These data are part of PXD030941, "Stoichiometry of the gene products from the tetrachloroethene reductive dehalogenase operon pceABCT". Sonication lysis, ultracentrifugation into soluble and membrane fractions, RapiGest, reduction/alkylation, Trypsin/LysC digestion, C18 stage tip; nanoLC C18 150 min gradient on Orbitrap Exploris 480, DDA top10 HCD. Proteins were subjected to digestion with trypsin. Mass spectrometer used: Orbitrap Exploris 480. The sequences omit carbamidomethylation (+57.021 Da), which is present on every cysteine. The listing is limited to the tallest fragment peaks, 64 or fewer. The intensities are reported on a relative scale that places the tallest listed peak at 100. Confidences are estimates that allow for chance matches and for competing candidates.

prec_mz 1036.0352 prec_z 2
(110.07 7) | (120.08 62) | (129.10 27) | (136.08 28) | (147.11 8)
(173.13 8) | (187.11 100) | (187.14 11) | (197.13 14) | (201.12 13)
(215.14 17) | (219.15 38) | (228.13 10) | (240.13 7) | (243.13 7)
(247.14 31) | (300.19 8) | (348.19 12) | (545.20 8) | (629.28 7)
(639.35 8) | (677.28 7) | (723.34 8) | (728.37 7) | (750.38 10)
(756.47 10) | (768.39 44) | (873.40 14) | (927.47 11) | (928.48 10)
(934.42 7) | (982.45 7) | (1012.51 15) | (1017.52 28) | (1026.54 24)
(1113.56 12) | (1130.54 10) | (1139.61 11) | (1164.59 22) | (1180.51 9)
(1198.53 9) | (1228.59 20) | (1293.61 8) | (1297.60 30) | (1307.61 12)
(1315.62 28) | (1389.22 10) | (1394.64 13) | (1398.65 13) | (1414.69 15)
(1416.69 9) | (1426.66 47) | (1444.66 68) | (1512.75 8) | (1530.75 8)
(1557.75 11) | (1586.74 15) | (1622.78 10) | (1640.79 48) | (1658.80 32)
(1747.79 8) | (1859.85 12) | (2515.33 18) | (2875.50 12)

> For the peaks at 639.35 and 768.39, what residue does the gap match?
Taking the difference yields 129.04, in agreement with glutamate (E), residue mass 129.04.

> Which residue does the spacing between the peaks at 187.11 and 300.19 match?
For a gap of 113.08, the match is leucine or isoleucine (L/I), with residue mass 113.08.

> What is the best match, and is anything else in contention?
  FVTYKEPFTDSEITLIPA - 99%

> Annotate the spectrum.
immonium F at 120.08 | immonium Y at 136.08 | int. VT-CO at 173.13 | y2 at 187.11 | int. IT-CO at 187.14 | int. IT-H2O at 197.13 | int. VT at 201.12 | int. IT at 215.14 | a2 at 219.15 | int. EI at 243.13 | b2 at 247.14 | y3 at 300.19 | b3 at 348.19 | b5 at 639.35 | int. PFTDSE at 677.28 | b6-H2O at 750.38 | b6 at 768.39 | b8 at 1012.51 | b9 at 1113.56 | b10 at 1228.59 | b11 at 1315.62 | b12-H2O at 1426.66 | b12 at 1444.66 | b13 at 1557.75 | b14-H2O at 1640.79 | b14 at 1658.80

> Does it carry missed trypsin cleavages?
Missed after K5; count 1.

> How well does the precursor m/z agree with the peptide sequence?
The m/z calculates to 1036.0353, so the error is -0.1 ppm.